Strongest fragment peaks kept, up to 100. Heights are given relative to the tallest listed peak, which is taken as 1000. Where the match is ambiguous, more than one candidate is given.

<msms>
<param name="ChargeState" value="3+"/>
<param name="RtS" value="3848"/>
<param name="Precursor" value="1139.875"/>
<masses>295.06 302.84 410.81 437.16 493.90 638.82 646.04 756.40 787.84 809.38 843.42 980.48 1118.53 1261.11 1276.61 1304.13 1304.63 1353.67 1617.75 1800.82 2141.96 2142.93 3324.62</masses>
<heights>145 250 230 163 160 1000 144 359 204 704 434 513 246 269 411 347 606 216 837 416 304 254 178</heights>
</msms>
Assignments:
b4 437.16
y12²⁺ 638.82
y6 756.40
b14²⁺ 787.84
y15²⁺ 809.38
y7 843.42
y8 980.48
p-CH4SO³⁺ 1118.53
y12 1276.61
y24²⁺ 1304.13
y24²⁺ 13C 1304.63
y25²⁺ 1353.67
y15 1617.75
b16 1800.82
b19 2141.96
Proposed sequence: SSFDQM(ox)VSGTSFQRLIPEDGPAAHSPEQVQR (high, 90%)
PTMs: oxidation on M6
Formula: C145H225N43O51S
Calculated monoisotopic mass: 3416.6055 Da
Backbone bonds with an ion: 9 of 30
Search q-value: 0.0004
Source protein: 2-oxoglutarate dehydrogenase-like, mitochondrial (Ogdhl, E9Q7L0)
Residues: 875-905
Neutral mass: 3416.603 Da
Residues the ladder does not order: S1-D4, Q5-M6, S8-R14, P17-D19, G20-A23, P26-R31

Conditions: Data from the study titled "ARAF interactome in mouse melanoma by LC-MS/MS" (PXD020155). The biological material was derived from Mus musculus. The sample: strain: NRAS-mutated mouse melanoma cells; material: cultured melanoma cells; medium: HAM F-12 with 10% fetal bovine serum; extract: anti-ARAF immunoprecipitation, on-bead tryptic digest. For digestion, trypsin was used. Acquisition details: instrument Q Exactive HF-X, fragmentation HCD.